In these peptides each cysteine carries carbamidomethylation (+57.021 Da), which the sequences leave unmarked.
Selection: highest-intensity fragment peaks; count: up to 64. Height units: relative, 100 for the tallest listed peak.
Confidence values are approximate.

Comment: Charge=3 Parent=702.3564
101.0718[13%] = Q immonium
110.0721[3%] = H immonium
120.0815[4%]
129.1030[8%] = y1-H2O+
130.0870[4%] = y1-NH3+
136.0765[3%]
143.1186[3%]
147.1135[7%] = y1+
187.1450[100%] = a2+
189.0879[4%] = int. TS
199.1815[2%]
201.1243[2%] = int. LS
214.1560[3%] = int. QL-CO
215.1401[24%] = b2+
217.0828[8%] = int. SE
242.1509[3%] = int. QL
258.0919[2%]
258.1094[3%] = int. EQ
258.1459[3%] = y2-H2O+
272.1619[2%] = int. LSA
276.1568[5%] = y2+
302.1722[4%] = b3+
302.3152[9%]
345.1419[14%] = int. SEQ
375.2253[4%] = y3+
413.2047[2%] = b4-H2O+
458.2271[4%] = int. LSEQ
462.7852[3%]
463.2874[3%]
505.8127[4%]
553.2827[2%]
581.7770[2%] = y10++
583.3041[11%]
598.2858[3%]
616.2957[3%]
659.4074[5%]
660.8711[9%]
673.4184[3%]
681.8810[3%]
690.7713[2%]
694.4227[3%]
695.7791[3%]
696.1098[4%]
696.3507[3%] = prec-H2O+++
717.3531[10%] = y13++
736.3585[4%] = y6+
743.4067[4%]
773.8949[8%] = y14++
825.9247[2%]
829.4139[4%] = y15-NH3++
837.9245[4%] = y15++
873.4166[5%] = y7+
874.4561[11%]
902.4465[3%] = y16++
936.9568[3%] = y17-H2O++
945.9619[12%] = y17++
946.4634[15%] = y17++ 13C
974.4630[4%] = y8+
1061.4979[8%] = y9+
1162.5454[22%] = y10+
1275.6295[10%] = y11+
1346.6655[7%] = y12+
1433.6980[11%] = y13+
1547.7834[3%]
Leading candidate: TLSEQLSAITSTHTMEVEK
How sure: 99%
Modifications: none
Chemical formula: C88H149N23O34S
Calculated mass: 2104.0358 Da
Mass error: +5.5 ppm
Explained intensity: 77%
Cleavages seen: 15 of 18
Organism: Bos taurus
Measured neutral mass: 2104.047 Da
Order taken from the database: T1-L2, T14-E16

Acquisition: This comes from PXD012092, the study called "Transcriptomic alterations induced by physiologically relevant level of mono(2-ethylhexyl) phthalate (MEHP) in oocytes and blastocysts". Material from Bos taurus was analysed. The sample: material: in vitro matured oocytes (pool of 200). Proteolytic enzyme: trypsin. Acquired on Q Exactive.